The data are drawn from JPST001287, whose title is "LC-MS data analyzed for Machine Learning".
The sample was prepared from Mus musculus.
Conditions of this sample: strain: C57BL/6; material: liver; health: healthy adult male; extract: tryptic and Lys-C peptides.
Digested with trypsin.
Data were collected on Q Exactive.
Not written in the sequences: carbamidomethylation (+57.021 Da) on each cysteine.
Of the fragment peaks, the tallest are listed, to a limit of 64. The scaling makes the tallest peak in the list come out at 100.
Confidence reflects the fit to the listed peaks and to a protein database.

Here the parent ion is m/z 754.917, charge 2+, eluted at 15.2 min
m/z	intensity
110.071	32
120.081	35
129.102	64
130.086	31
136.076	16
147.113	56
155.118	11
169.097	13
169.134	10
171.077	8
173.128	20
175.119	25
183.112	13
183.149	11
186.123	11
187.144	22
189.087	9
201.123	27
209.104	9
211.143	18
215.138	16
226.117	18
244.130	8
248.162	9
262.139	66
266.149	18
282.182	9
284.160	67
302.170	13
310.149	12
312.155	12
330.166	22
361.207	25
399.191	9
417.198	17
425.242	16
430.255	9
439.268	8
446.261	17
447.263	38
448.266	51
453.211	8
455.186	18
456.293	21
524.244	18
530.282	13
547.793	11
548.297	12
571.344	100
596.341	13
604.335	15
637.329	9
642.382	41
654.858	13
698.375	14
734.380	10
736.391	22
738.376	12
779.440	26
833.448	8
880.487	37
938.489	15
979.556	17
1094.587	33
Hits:
1) LSTLDVTHAPLVDK (99%)
Formula: C67H113N17O22
Monoisotopic mass: 1507.8246 Da
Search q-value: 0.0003
From protein: Glycine N-acyltransferase-like protein (Gm4952, Q5FW57)
Residues: 170-183
Precursor neutral mass: 1507.819 Da
Peak identities: 110.071 Imm-H, 129.102 y1-H2O, 130.086 y1-NH3, 147.113 y1, 169.097 int AP, 171.077 int ST-H2O, 173.128 a2, 183.112 b2-H2O, 183.149 int PL-CO, 187.144 int TL-CO, 189.087 int ST, 201.123 b2, 209.104 int HA, 211.143 int PL, 215.138 int TL, 244.130 y2-H2O, 262.139 y2, 282.182 int APL, 284.160 b3-H2O, 302.170 b3, 310.149 int THA, 312.155 int TLD-H2O, 330.166 int TLD, 361.207 y3, 417.198 int STLD, 453.211 int DVTH, 530.282 b5, 547.793 y10++, 548.297 y10++ M+1, 571.344 y5, 604.335 y11++, 642.382 y6, 654.858 y12++, 698.375 y13++, 779.440 y7, 880.487 y8, 938.489 b9, 979.556 y9, 1094.587 y10